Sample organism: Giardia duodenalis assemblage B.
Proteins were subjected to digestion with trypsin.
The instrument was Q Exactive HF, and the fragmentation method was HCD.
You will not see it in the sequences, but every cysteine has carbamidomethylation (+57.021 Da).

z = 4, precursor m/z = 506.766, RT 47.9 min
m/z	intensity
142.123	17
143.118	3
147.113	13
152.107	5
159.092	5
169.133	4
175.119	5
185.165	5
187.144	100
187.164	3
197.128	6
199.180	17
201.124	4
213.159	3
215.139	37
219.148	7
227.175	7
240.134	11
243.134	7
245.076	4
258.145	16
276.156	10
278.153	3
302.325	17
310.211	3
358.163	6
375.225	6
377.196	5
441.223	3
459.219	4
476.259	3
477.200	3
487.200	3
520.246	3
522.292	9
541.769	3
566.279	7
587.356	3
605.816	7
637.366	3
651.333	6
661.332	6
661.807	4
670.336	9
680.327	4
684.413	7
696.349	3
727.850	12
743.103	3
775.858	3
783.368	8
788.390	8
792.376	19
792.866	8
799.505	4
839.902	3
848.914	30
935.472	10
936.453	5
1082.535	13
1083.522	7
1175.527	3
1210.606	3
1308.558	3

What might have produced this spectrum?
ITILEDEKFFHEFVEK [very high, 99%]

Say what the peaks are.
147.113: y1
187.144: a2
197.128: b2-H2O
199.180: IL-CO internal
215.139: b2
227.175: IL internal
243.134: LE internal
245.076: ED internal
258.145: y2-H2O
276.156: y2
310.211: b3-H2O
358.163: LED internal
375.225: y3
487.200: LEDE internal
522.292: y4
541.769: y8++
566.279: y13+++
605.816: y9++
651.333: y5
661.332: y10-H2O++
670.336: y10++
727.850: y11++
783.368: y12-H2O++
788.390: y6
792.376: y12++
839.902: y13-H2O++
848.914: y13++
935.472: y7
1082.535: y8
1210.606: y9